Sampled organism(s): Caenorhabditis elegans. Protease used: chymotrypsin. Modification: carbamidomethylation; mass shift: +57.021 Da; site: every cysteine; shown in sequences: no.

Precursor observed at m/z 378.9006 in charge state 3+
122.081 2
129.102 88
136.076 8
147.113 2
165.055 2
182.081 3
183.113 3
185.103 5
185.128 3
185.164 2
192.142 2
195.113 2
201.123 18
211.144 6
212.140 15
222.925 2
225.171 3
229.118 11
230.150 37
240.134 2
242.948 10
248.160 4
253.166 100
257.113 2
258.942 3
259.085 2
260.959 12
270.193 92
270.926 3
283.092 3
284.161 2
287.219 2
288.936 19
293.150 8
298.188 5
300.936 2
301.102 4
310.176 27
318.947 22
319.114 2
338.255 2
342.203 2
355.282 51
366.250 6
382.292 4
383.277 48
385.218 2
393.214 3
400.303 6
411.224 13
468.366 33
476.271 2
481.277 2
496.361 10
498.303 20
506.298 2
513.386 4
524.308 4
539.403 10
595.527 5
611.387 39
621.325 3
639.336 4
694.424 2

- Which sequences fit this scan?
  1. IRIIDLTKY [99%]

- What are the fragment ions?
  136.076 -> immonium Y | 182.081 -> y1 | 192.142 -> b3++ | 201.123 -> ID-CO internal | 212.140 -> TK-H2O internal | 229.118 -> ID internal | 230.150 -> TK internal | 253.166 -> b2-NH3 | 270.193 -> b2 | 293.150 -> y2-NH3 | 310.176 -> y2 | 342.203 -> IID internal | 355.282 -> a3 | 366.250 -> b3-NH3 | 383.277 -> b3 | 393.214 -> y3-H2O | 411.224 -> y3 | 468.366 -> a4 | 496.361 -> b4 | 498.303 -> RIID internal | 506.298 -> y4-H2O | 524.308 -> y4 | 611.387 -> b5 | 621.325 -> y5-H2O | 639.336 -> y5

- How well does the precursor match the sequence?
  With a calculated m/z of 378.9009, the error comes to -0.8 ppm.